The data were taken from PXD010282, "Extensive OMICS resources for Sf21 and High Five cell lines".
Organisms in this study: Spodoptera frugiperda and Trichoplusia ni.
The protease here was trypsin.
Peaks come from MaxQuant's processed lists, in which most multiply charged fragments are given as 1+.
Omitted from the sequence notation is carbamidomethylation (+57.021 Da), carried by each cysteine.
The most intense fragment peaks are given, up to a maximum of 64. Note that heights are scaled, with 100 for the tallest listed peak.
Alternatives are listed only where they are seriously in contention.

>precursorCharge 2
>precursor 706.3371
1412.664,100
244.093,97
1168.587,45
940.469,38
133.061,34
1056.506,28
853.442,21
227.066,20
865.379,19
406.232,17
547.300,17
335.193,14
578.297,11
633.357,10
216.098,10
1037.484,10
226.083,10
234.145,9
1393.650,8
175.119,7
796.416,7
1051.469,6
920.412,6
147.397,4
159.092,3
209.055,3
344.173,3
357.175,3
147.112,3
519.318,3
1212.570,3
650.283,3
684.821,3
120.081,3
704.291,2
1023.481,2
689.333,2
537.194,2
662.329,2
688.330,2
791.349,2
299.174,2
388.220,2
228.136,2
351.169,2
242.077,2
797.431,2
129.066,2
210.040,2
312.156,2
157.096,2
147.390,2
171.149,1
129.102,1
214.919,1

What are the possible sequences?
DQIDSGYNLATSK
Certainty: 0.99

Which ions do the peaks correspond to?
147.112 (y1 +K) | 234.145 (y2 +S) | 335.193 (y3 +T) | 406.232 (y4 +A) | 519.318 (y5 +L) | 633.357 (y6 +N) | 796.416 (y7 +Y) | 853.442 (y8 +G) | 940.469 (y9 +S) | 1168.587 (y11 +ID) | 244.093 (b2 +DQ) | 357.175 (b3 +I) | 129.102 (y1-H2O) | 388.220 (y4-H2O) | 1037.484 (y10-H2O) | 226.083 (b2-H2O) | 227.066 (b2-NH3) | 216.098 (a2) | 228.136 (int NL) | 299.174 (int NLA)

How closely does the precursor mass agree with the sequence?
The error is -2.2 ppm relative to the theoretical m/z of 706.3386.

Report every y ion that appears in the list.
y1, y2, y3, y4, y5, y6, y7, y8, y9 and y11.